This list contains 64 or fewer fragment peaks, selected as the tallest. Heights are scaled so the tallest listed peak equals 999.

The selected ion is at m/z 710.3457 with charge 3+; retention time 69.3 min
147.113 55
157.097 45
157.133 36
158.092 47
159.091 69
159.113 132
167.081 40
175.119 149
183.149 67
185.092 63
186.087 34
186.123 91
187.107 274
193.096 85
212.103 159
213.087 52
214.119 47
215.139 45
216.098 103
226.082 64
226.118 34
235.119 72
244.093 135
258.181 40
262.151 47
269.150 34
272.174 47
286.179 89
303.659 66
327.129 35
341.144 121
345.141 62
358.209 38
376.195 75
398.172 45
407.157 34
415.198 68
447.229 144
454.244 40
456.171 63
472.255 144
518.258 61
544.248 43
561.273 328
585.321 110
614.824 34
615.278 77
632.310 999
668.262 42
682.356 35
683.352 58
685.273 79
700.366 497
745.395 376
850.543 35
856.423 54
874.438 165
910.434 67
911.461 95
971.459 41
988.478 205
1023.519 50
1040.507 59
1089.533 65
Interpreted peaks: {"y1+ +R": 175.119, "y2+ +S": 262.151, "y3+ +N": 376.195, "y4+ +A": 447.229, "y5+ +N": 561.273, "y6+ +A": 632.310, "y7+ +I": 745.395, "y8+ +E": 874.438, "y9+ +N": 988.478, "y10+ +T": 1089.533, "b2+ +K(+58.01)V": 286.179, "b3+ +W": 472.255, "b5+ +LD": 700.366, "b7+ +PN": 911.461, "b8+ +E": 1040.507, "y1-NH3+": 158.092, "y5-NH3+": 544.248, "y6-NH3+": 615.278, "y8-H2O+": 856.423, "y9-NH3+": 971.459, "b2-NH3+": 269.150, "b3-H2O+": 454.244, "b5-H2O+": 682.356, "a1+": 159.113, "a2+": 258.181, "int(DP-CO)": 185.092, "int(AN)": 186.087, "int(PN)": 212.103, "int(DP)": 213.087, "int(TN)": 216.098, "int(NE-H2O)": 226.082, "int(NE)": 244.093, "int(DPN)": 327.129, "int(PNE)": 341.144, "int(NET)": 345.141, "int(WLD)": 415.198, "int(DPNE)": 456.171, "imm W": 159.091}
Proposed sequence: K(+58.01)VWLDPNETNEIANANSR (prob. 0.75)

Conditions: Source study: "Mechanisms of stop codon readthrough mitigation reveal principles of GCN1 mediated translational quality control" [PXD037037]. Species listed for the study: Caenorhabditis elegans and Homo sapiens. Digest: trypsin. These are HCD spectra acquired on Q Exactive HF.